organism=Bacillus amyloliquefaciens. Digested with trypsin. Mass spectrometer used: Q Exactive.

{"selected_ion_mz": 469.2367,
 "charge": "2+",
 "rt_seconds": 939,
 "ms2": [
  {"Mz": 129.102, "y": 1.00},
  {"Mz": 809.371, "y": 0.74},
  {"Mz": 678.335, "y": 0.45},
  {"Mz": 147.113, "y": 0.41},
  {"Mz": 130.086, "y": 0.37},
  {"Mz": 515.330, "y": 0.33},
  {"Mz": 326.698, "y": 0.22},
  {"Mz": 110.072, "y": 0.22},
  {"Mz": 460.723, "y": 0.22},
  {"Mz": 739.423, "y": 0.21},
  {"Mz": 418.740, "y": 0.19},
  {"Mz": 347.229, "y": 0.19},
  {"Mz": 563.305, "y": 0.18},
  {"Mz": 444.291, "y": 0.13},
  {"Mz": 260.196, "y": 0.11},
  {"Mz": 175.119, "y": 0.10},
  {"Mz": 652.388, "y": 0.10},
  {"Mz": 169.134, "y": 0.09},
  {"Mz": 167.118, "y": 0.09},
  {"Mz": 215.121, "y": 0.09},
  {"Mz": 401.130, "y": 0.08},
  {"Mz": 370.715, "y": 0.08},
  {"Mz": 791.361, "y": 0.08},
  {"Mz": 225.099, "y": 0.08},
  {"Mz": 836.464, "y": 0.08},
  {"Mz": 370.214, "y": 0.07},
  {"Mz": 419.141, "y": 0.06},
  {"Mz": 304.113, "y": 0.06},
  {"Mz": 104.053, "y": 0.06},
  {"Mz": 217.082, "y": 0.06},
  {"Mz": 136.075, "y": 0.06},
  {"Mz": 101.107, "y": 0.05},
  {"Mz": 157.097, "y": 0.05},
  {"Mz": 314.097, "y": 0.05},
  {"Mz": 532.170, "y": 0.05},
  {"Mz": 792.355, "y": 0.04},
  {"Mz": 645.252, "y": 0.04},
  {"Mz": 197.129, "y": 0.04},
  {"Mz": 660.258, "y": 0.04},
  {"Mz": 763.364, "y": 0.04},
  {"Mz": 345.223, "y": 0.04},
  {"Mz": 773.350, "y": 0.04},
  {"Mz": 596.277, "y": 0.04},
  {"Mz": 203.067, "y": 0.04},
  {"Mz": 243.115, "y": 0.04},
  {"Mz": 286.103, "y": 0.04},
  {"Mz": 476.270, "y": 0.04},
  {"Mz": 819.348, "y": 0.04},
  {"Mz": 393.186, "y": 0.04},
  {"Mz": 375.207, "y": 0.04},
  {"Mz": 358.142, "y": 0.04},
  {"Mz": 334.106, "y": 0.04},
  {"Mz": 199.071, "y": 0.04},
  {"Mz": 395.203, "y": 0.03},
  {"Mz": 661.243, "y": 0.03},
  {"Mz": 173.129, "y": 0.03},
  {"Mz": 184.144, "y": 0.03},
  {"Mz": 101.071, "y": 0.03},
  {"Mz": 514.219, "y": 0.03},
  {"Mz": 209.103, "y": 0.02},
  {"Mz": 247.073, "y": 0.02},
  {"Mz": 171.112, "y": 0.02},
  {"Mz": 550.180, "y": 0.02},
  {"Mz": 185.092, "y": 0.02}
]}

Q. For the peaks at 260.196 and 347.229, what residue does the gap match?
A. The spacing comes out at 87.033. That corresponds to serine (S), residue mass 87.032.

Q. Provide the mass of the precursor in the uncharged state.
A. The calculation (m/z − 1.00728) × 2 returns 936.459 Da.

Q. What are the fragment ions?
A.
  129.102 y1-H2O
  809.371 y7
  678.335 y6
  147.113 y1
  130.086 y1-NH3
  460.723 precursor-NH3^2
  347.229 y3
  563.305 y5
  260.196 y2
  791.361 b7
  419.141 internal DSES
  304.113 internal SES
  104.053 imm(M)
  217.082 internal SE
  101.107 a1
  792.355 y7-NH3
  660.258 b6-H2O
  763.364 a7
  773.350 b7-H2O
  203.067 internal DS
  243.115 b2-NH3
  286.103 internal SES-H2O
  476.270 y4
  358.142 b3-NH3
  334.106 internal MDS
  199.071 internal SE-H2O
  661.243 b6-NH3
  247.073 internal MD

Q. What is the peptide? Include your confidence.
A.
- KMDSESLK	very strong, 99%

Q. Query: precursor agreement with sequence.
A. Calculated m/z: 469.2366; error: +0.2 ppm.

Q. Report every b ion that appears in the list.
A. b7.

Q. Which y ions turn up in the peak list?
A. y1, y2, y3, y4, y5, y6 and y7.

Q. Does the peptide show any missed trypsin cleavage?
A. After K1; 1 in total.